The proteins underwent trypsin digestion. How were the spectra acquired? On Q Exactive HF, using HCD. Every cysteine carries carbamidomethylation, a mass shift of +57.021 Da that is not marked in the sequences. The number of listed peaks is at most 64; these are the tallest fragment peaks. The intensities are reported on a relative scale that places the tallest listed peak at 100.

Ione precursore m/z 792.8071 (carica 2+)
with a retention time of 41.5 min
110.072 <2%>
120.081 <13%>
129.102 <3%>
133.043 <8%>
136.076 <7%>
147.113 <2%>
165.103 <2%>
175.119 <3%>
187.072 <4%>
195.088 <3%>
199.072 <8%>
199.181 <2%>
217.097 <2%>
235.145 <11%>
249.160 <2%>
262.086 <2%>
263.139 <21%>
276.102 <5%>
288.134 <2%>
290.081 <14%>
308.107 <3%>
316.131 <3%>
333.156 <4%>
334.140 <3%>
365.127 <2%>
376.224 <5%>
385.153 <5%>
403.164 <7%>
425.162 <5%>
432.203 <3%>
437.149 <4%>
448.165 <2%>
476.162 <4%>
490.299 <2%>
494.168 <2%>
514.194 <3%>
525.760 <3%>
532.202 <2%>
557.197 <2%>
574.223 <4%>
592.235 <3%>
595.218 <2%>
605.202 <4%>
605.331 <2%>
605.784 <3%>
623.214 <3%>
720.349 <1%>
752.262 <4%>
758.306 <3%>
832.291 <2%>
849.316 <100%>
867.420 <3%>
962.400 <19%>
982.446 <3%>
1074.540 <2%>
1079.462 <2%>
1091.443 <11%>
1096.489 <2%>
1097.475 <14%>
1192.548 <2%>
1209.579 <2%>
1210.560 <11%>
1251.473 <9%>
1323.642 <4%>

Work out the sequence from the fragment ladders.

A neutral mass of 1583.600 Da follows from the precursor at m/z 792.8071 with charge 2+.

The y series goes from the C-terminus, and its starting value is water plus a proton (19.018):
y2 276.102: +257.084 = a gap that may be C(+57.02) + P, or E + Q (this step gives no order)
y3 432.203: +156.101 = R
y4 592.235: +160.032 = C(+57.02)
y5 752.262: +160.027 = C(+57.02)
y6 849.316: +97.054 = P
y7 962.400: +113.084 = L/I
y8 1091.443: +129.043 = E
y9 1251.473: +160.030 = C(+57.02)
From: last y ion; to: whole peptide (MH+); difference: 333.13 = a gap that may be F + W, or M(+15.99) + W (this step gives no order)

b series, N-terminal residue first, counted from a proton (1.007):
b 187.072: +186.065 = a gap that may be W, or A + D, or E + G (this step gives no order)
b 334.140: +147.068 = F
b 494.168: +160.028 = C(+57.02)
b 623.214: +129.046 = E

The steps fix <gap 186.065>FCELPCCR<gap 257.084>, where a mass stands for residues that they leave open. L is written for L/I.

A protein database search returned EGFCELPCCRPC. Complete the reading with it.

186.065 = EG (calculated 186.064)
257.084 = PC[+57.0215] (calculated 257.083)
The whole peptide comes to 1583.599 Da, against 1583.600 measured.

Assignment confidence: 99%
Ions assigned:
* 120.081 = immonium F
* 133.043 = immonium C(cam)
* 187.072 = b2
* 262.086 = int CE-28
* 276.102 = y2
* 290.081 = int CE
* 308.107 = int FC
* 316.131 = b3-18
* 334.140 = b3
* 365.127 = int GFC
* 385.153 = int CEL-18
* 403.164 = int CEL
* 425.162 = y6^2
* 432.203 = y3
* 437.149 = int FCE
* 476.162 = b4-18
* 494.168 = b4
* 574.223 = y4-18
* 592.235 = y4
* 595.218 = a5
* 605.202 = b5-18
* 623.214 = b5
* 752.262 = y5
* 832.291 = y6-17
* 849.316 = y6
* 962.400 = y7
* 1091.443 = y8
* 1251.473 = y9